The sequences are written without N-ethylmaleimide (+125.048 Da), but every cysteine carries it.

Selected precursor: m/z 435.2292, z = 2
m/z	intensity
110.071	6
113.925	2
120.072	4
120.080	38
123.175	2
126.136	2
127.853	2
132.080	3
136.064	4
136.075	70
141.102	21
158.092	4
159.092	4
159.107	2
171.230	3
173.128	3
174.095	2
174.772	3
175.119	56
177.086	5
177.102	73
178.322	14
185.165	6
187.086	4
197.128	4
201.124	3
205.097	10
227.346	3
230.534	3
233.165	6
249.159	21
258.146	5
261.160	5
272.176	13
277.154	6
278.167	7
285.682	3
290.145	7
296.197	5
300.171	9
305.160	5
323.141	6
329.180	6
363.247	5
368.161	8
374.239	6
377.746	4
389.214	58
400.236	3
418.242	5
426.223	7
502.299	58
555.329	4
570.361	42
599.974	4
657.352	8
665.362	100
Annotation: 120.08 [imm F] | 136.08 [imm Y] | 158.09 [y1-NH3] | 175.12 [y1] | 177.10 [a2] | 187.09 [b2-H2O] | 205.10 [b2] | 249.16 [internal YI-CO] | 277.15 [internal YI] | 290.15 [y2] | 368.16 [b3] | 389.21 [y3] | 426.22 [p-H2O++] | 502.30 [y4] | 665.36 [y5]
Best hit: GFYIVDR 99%
Modified residues: none
Chemical formula: C41H60N10O11
Monoisotopic mass: 868.4443 Da
Bond coverage: 5 of 6
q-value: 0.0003
Order not fixed by the main ion series: G1-F2

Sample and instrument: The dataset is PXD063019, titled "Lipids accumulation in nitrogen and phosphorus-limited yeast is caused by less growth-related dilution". Organisms in this study: Yarrowia lipolytica and Rhodotorula toruloides. Sample details: strain: IFO0880; material: cells; method: label-free data-dependent acquisition, Orbitrap Fusion Lumos. Peptides were generated by digestion with trypsin. Fragmented by HCD.